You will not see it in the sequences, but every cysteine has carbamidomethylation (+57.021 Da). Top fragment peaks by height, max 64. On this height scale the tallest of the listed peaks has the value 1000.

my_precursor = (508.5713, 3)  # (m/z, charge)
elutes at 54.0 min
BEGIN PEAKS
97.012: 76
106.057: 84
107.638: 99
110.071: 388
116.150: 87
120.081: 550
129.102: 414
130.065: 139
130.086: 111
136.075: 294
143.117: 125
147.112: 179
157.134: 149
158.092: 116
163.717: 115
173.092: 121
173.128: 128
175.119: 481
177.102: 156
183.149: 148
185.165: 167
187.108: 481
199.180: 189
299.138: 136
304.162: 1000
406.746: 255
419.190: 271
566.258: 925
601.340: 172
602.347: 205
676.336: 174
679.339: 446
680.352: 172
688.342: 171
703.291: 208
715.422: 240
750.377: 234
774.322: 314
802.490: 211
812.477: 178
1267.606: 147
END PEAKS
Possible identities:
1) SDAKDDAAALFDER, probability 99%
Modified residues: none | Molecular formula: C63H98N18O26 | Monoisotopic mass: 1522.6900 Da | Precursor error: +1.4 ppm | Matched intensity: 44% | Bonds covered: 7 of 13 | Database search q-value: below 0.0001 | Source protein: DNA-directed RNA polymerase subunit (POLR1A, S8F472) | Measured neutral mass: 1522.692 Da
Assigned peaks: 120.081 [imm F], 158.092 [y1-NH3], 175.119 [y1], 304.162 [y2], 419.190 [y3], 566.258 [y4], 679.339 [y5], 703.291 [b7], 750.377 [y6], 774.322 [b8]

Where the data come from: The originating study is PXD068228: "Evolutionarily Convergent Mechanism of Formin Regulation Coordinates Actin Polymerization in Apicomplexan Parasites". Taxonomy: Toxoplasma gondii ME49. Sample conditions: strain: ME49; extract: in-gel tryptic digest. Protein cleavage by trypsin. Run on Orbitrap Eclipse.